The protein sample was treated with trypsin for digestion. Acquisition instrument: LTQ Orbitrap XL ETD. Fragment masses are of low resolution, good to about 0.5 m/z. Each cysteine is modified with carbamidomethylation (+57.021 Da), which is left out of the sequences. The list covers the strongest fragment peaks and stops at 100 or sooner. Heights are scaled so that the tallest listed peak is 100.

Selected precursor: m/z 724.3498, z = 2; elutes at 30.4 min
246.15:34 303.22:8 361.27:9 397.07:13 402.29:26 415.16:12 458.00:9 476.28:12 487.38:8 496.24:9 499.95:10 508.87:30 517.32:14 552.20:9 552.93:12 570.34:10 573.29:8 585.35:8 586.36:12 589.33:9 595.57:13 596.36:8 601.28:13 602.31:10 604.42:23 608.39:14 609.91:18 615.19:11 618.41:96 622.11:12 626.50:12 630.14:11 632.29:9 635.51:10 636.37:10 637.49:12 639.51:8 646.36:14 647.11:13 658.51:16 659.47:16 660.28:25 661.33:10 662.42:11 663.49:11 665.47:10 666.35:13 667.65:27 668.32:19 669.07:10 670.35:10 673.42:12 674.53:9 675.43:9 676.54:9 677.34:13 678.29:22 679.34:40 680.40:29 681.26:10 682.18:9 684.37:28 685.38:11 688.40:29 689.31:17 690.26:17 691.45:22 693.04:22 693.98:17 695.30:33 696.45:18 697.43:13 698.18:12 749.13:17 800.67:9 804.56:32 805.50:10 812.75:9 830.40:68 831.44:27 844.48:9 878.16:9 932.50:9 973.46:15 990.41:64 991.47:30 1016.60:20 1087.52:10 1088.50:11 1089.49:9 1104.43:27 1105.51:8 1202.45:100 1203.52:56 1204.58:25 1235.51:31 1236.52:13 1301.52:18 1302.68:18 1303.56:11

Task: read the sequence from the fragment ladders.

Given a precursor m/z of 724.3498 and a charge of 2+, the neutral mass equals 1446.685 Da.

y series (read from the C-terminus; start 19.018, water plus a proton):
y2 246.15: +227.13 = a gap that could be A + R, or K/Q + V, or L/I + N
y3 361.27: +115.12 = D
y4 476.28: +115.01 = D
y5 604.42: +128.14 = K/Q
y7 830.40: +225.98 = a gap that could be E + P, or L/I + L/I
y8 990.41: +160.01 = C(+57.02)
y9 1104.43: +114.02 = N
y10 1235.51: +131.08 = M
Spacing between the final y ion and MH+: 212.18 = a gap that could be D + P, or L/I + V

Series: b; read from: N-terminus; start: a proton (1.007):
b(n) 1087.52: +1086.51 = an unassigned stretch
b(n) 1202.45: +114.93 = D
b(n) 1301.52: +99.07 = V
The gap from the last b ion to the whole peptide (MH+, less water) is 128.16, which corresponds to K/Q

Partial sequence: {212.18}MNC{225.98}(K/Q)DDV(K/Q).

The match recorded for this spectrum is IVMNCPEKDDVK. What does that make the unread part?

212.18: IV, 212.152 by calculation
225.98: PE, 226.095 by calculation
Peptide mass: 1446.685 Da (calculated).

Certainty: very strong
Ions assigned: 246.15 [y2], 361.27 [y3], 476.28 [y4], 604.42 [y5], 830.40 [y7], 990.41 [y8], 1104.43 [y9], 1235.51 [y10], 618.41 [y10 2+], 1087.52 [b9], 1202.45 [b10], 1301.52 [b11], 601.28 [b5-NH3], 831.44 [y7 13C], 991.47 [y8 13C], 1105.51 [y9 13C], 1203.52 [b10 13C], 1236.52 [y10 13C], 1302.68 [b11 13C]